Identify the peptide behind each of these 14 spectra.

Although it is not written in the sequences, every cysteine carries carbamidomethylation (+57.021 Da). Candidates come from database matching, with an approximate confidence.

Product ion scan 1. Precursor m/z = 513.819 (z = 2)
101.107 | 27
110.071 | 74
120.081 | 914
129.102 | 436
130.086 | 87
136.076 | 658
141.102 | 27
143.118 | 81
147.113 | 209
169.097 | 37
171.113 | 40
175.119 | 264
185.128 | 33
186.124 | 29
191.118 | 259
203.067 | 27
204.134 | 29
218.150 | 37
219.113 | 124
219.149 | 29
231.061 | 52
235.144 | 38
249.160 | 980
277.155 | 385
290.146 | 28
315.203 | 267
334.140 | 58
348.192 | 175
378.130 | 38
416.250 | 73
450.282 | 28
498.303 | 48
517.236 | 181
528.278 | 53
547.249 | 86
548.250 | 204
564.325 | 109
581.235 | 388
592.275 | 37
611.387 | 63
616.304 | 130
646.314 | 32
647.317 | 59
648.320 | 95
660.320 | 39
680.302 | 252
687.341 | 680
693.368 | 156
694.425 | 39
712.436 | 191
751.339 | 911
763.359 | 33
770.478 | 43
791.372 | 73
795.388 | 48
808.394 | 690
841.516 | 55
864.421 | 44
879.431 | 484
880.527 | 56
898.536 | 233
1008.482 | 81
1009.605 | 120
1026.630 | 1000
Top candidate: KGAGALITPAK (prob. 90%)
Mods: none
Theoretical neutral mass: 1025.6233 Da
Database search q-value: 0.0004
Measured neutral mass: 1025.623 Da
Fragment assignments: 147.113 y1, 218.150 y2, 315.203 y3, 416.250 y4, 770.478 y8, 841.516 y9, 898.536 y10, 186.124 b2, 498.303 b6, 611.387 b7, 712.436 b8, 880.527 b10, 129.102 y1-H2O, 130.086 y1-NH3, 169.097 b2-NH3, 694.425 b8-H2O, 101.107 a1, 1026.630 prec

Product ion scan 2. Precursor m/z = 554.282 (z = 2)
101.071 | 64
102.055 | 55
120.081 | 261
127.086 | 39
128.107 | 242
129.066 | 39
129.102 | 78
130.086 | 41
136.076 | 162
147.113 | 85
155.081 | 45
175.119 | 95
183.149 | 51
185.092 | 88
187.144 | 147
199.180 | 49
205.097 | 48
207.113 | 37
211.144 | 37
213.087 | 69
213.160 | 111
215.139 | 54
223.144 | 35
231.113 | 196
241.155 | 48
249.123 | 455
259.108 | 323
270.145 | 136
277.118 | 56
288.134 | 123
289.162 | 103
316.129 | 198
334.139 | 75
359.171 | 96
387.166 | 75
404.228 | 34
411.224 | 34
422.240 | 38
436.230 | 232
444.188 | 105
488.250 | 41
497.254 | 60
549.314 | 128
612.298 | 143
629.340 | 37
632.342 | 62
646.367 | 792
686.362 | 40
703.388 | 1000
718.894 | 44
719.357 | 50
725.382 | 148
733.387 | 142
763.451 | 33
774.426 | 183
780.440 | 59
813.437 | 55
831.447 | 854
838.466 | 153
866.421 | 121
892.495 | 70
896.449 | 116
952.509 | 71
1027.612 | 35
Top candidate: EFGAGPLFNR (prob. 99%)
Mods: none
Theoretical neutral mass: 1106.5509 Da
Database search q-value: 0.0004
Measured neutral mass: 1106.549 Da
Fragment assignments: 175.119 y1, 289.162 y2, 436.230 y3, 549.314 y4, 646.367 y5, 703.388 y6, 774.426 y7, 831.447 y8, 277.118 b2, 334.139 b3, 629.340 y5-NH3, 686.362 y6-NH3, 259.108 b2-H2O, 316.129 b3-H2O, 387.166 b4-H2O, 444.188 b5-H2O, 102.055 a1, 249.123 a2, 101.071 internal-GA-CO, 127.086 internal-GP-CO, 129.066 internal-GA, 155.081 internal-GP, 183.149 internal-PL-CO, 205.097 internal-FG, 211.144 internal-PL, 120.081 immonium F

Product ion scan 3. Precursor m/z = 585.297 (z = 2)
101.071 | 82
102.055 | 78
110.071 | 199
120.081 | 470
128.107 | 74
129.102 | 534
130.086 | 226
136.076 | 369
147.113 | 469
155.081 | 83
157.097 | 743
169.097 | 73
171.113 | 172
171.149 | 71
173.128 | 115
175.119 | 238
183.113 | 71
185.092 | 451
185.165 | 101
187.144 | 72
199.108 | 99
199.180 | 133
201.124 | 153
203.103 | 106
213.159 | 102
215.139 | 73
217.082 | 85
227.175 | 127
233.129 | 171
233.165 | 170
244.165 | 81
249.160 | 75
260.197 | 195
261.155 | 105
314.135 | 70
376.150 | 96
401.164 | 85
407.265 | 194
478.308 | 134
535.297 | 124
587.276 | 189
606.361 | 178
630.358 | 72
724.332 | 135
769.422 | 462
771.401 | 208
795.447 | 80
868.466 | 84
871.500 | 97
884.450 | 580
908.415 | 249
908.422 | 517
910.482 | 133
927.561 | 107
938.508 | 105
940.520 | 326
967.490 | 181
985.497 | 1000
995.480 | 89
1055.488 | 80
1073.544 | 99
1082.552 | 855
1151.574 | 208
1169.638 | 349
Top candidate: SPTDYQAFLK (prob. 99%)
Mods: none
Theoretical neutral mass: 1168.5764 Da
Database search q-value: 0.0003
Measured neutral mass: 1168.579 Da
Fragment assignments: 147.113 y1, 260.197 y2, 407.265 y3, 606.361 y5, 769.422 y6, 884.450 y7, 985.497 y8, 1082.552 y9, 185.092 b2, 401.164 b4, 129.102 y1-H2O, 130.086 y1-NH3, 967.490 y8-H2O, 157.097 a2, 171.113 internal-PT-CO, 199.108 internal-PT, 217.082 internal-TD, 314.135 internal-PTD, 101.071 immonium Q, 120.081 immonium F, 136.076 immonium Y

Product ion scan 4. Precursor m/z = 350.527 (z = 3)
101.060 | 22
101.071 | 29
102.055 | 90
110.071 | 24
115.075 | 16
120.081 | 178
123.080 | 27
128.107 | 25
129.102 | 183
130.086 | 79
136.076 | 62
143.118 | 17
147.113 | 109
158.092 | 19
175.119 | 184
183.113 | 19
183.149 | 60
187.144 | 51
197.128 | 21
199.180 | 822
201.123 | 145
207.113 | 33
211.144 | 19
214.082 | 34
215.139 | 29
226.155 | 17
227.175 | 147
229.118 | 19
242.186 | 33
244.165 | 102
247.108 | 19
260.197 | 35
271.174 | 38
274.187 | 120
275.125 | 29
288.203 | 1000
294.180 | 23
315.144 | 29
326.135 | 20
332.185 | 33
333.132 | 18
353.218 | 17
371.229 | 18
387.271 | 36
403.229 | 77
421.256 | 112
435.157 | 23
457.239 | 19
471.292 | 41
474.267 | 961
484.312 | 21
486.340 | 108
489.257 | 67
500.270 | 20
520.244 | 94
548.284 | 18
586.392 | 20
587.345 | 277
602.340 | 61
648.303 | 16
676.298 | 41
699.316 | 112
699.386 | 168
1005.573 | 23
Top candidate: KLEEEFVR (prob. 90%)
Mods: none
Theoretical neutral mass: 1048.5553 Da
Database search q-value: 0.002
Measured neutral mass: 1048.559 Da
Fragment assignments: 175.119 y1, 274.187 y2, 421.256 y3, 242.186 b2, 371.229 b3, 500.270 b4, 158.092 y1-NH3, 353.218 b3-H2O, 102.055 immonium E, 120.081 immonium F

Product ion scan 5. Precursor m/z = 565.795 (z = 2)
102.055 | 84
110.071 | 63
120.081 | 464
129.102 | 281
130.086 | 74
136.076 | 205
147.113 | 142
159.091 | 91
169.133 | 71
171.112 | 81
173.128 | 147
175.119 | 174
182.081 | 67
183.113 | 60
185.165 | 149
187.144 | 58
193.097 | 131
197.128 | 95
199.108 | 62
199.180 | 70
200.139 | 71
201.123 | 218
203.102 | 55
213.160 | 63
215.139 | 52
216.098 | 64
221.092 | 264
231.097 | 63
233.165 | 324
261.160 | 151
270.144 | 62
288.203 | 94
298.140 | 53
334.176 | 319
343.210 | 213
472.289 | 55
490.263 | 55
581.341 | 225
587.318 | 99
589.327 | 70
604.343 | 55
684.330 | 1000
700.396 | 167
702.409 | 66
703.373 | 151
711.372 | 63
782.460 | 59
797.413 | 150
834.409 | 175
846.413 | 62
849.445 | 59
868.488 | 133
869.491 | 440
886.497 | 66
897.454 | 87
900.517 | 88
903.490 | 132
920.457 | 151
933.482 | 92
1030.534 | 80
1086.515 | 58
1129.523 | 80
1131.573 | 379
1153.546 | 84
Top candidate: GYLLPEDPAR (prob. 99%)
Mods: none
Theoretical neutral mass: 1129.5768 Da
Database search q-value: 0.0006
Measured neutral mass: 1129.575 Da
Fragment assignments: 175.119 y1, 343.210 y3, 684.330 y6, 797.413 y7, 221.092 b2, 334.176 b3, 193.097 a2, 102.055 immonium E, 136.076 immonium Y

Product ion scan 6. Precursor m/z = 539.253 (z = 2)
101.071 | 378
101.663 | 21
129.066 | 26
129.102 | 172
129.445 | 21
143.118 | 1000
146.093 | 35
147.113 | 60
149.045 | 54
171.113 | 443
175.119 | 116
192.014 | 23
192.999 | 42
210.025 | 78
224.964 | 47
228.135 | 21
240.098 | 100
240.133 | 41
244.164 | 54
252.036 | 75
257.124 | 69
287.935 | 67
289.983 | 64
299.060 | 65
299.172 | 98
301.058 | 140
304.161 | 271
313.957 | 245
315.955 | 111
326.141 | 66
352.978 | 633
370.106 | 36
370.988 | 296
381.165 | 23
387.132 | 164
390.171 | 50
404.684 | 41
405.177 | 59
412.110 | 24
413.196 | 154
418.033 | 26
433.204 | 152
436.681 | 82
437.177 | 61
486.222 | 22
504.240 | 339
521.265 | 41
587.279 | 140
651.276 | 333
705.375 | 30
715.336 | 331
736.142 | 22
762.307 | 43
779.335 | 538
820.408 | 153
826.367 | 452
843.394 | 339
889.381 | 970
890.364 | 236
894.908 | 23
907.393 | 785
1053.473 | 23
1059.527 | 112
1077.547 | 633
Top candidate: AVQQM[+15.9949]AEER (prob. 99%)
Mods: oxidation on M5
Theoretical neutral mass: 1076.4921 Da
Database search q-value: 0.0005
Measured neutral mass: 1076.491 Da
Fragment assignments: 175.119 y1, 304.161 y2, 433.204 y3, 504.240 y4, 651.276 y5, 326.141 y5^2+, 779.335 y6, 390.171 y6^2+, 907.393 y7, 171.113 b2, 299.172 b3, 587.279 y5-CH4SO, 715.336 y6-CH4SO, 762.307 y6-NH3, 381.165 y6-H2O^2+, 843.394 y7-CH4SO, 889.381 y7-H2O, 890.364 y7-NH3, 143.118 a2, 228.135 internal-VQ, 257.124 internal-QQ, 101.071 immonium Q

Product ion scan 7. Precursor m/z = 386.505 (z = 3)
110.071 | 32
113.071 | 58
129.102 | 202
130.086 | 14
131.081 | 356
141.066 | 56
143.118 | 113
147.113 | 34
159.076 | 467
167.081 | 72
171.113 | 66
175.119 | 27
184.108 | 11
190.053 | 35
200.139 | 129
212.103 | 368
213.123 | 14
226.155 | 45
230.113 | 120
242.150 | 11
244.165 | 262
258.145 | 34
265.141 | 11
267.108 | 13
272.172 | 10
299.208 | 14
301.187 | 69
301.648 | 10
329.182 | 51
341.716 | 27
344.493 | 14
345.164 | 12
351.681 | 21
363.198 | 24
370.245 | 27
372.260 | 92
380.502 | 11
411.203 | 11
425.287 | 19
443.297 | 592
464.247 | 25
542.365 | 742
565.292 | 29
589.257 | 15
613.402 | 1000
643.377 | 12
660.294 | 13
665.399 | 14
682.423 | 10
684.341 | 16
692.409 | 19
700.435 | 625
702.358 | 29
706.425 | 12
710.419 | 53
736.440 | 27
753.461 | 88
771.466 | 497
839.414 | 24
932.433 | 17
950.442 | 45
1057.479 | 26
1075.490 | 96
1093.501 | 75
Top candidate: [+42.0106]-M[+15.9949]EHHTTTSR (prob. 90%)
Mods: acetylation on the N-terminus and oxidation on M1
Theoretical neutral mass: 1156.4931 Da
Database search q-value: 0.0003
Measured neutral mass: 1156.493 Da
Fragment assignments: 175.119 y1, 363.198 y3, 464.247 y4, 565.292 y5, 702.358 y6, 351.681 y6^2+, 839.414 y7, 190.053 b1, 684.341 y6-H2O, 411.203 y7-H2O^2+, 950.442 y8-H2O, 380.502 prec-H2O^3+, 110.071 immonium H

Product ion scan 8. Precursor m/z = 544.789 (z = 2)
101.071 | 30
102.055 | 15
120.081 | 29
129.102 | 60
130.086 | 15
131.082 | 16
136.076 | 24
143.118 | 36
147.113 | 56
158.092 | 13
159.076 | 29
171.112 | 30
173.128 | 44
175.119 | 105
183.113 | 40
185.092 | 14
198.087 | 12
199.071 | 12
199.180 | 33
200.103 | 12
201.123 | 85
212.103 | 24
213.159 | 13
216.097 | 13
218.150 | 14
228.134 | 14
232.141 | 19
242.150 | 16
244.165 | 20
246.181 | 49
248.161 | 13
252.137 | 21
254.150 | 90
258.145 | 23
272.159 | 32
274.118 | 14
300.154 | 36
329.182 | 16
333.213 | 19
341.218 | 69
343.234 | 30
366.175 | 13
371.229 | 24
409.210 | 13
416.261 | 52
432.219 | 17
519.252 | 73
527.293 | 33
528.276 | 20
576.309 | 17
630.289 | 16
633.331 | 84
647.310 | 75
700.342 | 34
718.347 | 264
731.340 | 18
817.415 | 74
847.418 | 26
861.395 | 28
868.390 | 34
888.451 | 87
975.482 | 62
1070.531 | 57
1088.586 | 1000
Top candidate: LSAVAQSAADR (prob. 99%)
Mods: none
Theoretical neutral mass: 1087.5622 Da
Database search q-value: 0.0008
Measured neutral mass: 1087.563 Da
Fragment assignments: 175.119 y1, 432.219 y4, 519.252 y5, 647.310 y6, 718.347 y7, 817.415 y8, 409.210 y8^2+, 888.451 y9, 975.482 y10, 201.123 b2, 272.159 b3, 371.229 b4, 158.092 y1-NH3, 630.289 y6-NH3, 700.342 y7-H2O, 183.113 b2-H2O, 254.150 b3-H2O, 173.128 a2, 244.165 a3, 343.234 a4, 242.150 internal-AVA, 258.145 internal-SAV, 329.182 internal-SAVA, 101.071 immonium Q

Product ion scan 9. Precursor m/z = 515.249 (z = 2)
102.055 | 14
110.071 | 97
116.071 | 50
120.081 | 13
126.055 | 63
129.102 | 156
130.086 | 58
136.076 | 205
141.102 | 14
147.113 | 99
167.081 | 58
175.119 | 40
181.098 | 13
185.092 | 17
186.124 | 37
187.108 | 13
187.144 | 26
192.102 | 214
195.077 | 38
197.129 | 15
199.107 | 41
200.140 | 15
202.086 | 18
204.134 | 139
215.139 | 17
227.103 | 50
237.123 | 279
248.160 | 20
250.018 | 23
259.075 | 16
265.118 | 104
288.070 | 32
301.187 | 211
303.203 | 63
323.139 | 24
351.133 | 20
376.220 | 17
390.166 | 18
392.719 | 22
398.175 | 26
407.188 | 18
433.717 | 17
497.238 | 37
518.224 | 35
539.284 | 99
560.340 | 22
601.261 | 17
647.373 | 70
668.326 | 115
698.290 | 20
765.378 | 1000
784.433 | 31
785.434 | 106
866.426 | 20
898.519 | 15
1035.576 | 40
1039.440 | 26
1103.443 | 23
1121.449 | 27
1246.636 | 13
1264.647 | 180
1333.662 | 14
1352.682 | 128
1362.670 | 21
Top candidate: YTPEYQTK (prob. 99%)
Mods: none
Theoretical neutral mass: 1028.4815 Da
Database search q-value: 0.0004
Measured neutral mass: 1028.483 Da
Fragment assignments: 147.113 y1, 248.160 y2, 376.220 y3, 539.284 y4, 668.326 y5, 765.378 y6, 866.426 y7, 433.717 y7^2+, 265.118 b2, 129.102 y1-H2O, 130.086 y1-NH3, 237.123 a2, 181.098 internal-TP-H2O, 199.107 internal-TP, 227.103 internal-PE, 390.166 internal-PEY, 518.224 internal-PEYQ, 102.055 immonium E, 136.076 immonium Y

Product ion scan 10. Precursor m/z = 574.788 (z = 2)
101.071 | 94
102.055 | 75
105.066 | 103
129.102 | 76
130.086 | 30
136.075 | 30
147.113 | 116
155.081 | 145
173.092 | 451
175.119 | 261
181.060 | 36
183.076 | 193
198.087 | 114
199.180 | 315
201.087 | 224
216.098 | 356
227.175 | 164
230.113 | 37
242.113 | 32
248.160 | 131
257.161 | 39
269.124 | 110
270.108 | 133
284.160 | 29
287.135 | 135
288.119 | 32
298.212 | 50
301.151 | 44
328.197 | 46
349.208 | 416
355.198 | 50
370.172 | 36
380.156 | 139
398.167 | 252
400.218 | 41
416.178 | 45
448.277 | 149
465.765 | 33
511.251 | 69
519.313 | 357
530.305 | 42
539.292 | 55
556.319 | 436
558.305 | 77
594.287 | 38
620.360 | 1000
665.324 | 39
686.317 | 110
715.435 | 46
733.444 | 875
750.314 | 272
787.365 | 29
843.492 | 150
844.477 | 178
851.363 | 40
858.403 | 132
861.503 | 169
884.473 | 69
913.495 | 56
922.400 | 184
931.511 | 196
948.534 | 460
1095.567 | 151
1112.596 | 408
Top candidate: LIATPDM[+15.9949]M[+15.9949]PK (prob. 90%)
Mods: oxidation on M7 and oxidation on M8
Theoretical neutral mass: 1147.5617 Da
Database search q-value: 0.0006
Measured neutral mass: 1147.561 Da
Fragment assignments: 147.113 y1, 750.314 y6, 851.363 y7, 922.400 y8, 227.175 b2, 298.212 b3, 129.102 y1-H2O, 130.086 y1-NH3, 686.317 y6-CH4SO, 787.365 y7-CH4SO, 858.403 y8-CH4SO, 199.180 a2

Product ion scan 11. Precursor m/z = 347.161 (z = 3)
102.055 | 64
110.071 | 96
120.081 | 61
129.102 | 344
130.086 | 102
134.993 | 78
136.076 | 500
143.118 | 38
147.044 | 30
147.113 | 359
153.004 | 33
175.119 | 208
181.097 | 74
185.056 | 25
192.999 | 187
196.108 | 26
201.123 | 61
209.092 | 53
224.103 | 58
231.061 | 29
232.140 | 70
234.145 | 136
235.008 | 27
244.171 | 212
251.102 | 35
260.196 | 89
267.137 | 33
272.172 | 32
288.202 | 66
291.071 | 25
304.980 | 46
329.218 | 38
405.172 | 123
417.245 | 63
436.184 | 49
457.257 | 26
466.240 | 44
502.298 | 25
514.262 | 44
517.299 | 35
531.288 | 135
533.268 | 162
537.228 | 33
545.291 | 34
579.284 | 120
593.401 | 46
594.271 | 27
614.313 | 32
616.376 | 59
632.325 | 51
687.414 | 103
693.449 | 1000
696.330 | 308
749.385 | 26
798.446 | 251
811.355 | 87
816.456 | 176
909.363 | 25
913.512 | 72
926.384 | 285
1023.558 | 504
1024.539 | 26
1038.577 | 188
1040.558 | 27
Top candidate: LDDYKDDR (prob. 99%)
Mods: none
Theoretical neutral mass: 1038.4618 Da
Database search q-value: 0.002
Measured neutral mass: 1038.461 Da
Fragment assignments: 175.119 y1, 405.172 y3, 533.268 y4, 267.137 y4^2+, 696.330 y5, 811.355 y6, 926.384 y7, 909.363 y7-NH3, 201.123 a2, 136.076 immonium Y

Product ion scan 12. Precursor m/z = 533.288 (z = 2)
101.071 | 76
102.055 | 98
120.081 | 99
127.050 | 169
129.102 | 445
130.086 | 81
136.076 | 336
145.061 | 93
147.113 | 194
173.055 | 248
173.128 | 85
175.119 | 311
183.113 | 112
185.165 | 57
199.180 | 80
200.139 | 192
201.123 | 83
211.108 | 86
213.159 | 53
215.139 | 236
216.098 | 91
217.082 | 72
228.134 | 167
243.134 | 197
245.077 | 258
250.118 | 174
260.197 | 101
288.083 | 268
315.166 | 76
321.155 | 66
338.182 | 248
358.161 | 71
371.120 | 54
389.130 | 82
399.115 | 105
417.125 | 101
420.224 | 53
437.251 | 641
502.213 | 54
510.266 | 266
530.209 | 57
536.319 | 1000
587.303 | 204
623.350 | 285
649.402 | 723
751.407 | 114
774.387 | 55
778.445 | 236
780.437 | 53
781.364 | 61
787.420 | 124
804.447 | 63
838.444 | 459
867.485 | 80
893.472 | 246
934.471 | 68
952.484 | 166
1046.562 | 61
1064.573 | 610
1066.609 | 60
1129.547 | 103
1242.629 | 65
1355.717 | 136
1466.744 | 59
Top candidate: LNSQLSFTR (prob. 99%)
Mods: none
Theoretical neutral mass: 1064.5615 Da
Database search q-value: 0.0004
Measured neutral mass: 1064.561 Da
Fragment assignments: 175.119 y1, 510.266 y4, 623.350 y5, 751.407 y6, 838.444 y7, 952.484 y8, 228.134 b2, 315.166 b3, 934.471 y8-H2O, 211.108 b2-NH3, 200.139 a2, 101.071 immonium Q, 120.081 immonium F

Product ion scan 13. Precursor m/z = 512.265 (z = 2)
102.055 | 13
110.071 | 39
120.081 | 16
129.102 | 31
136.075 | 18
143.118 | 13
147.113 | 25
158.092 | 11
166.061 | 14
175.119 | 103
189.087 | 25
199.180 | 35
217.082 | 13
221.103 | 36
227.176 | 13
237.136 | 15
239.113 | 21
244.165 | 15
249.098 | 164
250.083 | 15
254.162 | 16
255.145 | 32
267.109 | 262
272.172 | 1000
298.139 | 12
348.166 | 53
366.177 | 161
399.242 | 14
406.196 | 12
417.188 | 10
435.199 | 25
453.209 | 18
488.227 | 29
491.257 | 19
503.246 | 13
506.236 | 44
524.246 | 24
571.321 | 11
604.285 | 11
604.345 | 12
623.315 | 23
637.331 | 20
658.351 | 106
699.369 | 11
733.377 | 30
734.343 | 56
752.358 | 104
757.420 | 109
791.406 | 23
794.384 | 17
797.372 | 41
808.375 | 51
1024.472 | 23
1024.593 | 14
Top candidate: EHVSALDPR (prob. 99%)
Mods: none
Theoretical neutral mass: 1022.5145 Da
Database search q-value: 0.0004
Measured neutral mass: 1022.515 Da
Fragment assignments: 175.119 y1, 272.172 y2, 571.321 y5, 658.351 y6, 757.420 y7, 267.109 b2, 366.177 b3, 453.209 b4, 524.246 b5, 637.331 b6, 752.358 b7, 158.092 y1-NH3, 254.162 y2-H2O, 255.145 y2-NH3, 249.098 b2-H2O, 348.166 b3-H2O, 435.199 b4-H2O, 506.236 b5-H2O, 734.343 b7-H2O, 102.055 a1, 239.113 a2, 237.136 internal-HV, 110.071 immonium H

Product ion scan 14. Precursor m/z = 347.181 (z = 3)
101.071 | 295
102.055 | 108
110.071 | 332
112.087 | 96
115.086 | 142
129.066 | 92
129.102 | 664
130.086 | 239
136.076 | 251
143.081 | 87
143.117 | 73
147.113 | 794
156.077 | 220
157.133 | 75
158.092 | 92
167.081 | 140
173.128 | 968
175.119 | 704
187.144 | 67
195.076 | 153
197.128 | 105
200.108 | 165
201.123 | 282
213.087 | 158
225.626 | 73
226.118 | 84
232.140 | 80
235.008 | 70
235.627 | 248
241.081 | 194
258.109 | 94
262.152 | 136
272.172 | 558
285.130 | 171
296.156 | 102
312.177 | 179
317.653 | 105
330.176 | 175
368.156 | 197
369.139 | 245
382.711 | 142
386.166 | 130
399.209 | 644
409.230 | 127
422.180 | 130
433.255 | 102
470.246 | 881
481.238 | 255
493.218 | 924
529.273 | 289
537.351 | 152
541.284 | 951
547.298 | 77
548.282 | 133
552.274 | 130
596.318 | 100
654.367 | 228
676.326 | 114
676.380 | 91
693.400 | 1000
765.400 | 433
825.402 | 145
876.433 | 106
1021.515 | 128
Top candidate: QEQLAASHR (prob. 99%)
Mods: none
Theoretical neutral mass: 1038.5207 Da
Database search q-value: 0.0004
Measured neutral mass: 1038.521 Da
Fragment assignments: 175.119 y1, 312.177 y2, 399.209 y3, 200.108 y3^2+, 470.246 y4, 235.627 y4^2+, 541.284 y5, 654.367 y6, 258.109 b2, 386.166 b3, 158.092 y1-NH3, 765.400 y7-NH3, 382.711 y7-H2O^2+, 241.081 b2-NH3, 368.156 b3-H2O, 369.139 b3-NH3, 481.238 b4-H2O, 552.274 b5-H2O, 101.071 a1, 102.055 immonium E, 110.071 immonium H, 112.087 immonium R-NH3

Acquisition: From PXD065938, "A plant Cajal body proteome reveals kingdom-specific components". This sample is of Nicotiana benthamiana origin. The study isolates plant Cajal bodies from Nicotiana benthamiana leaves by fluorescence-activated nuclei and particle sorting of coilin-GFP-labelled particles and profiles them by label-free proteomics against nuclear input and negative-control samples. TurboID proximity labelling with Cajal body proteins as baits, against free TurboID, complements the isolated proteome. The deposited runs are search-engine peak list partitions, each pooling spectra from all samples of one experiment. Cleaved with trypsin. Multiply charged fragments may be listed at their singly charged m/z, since the data were charge-deconvoluted.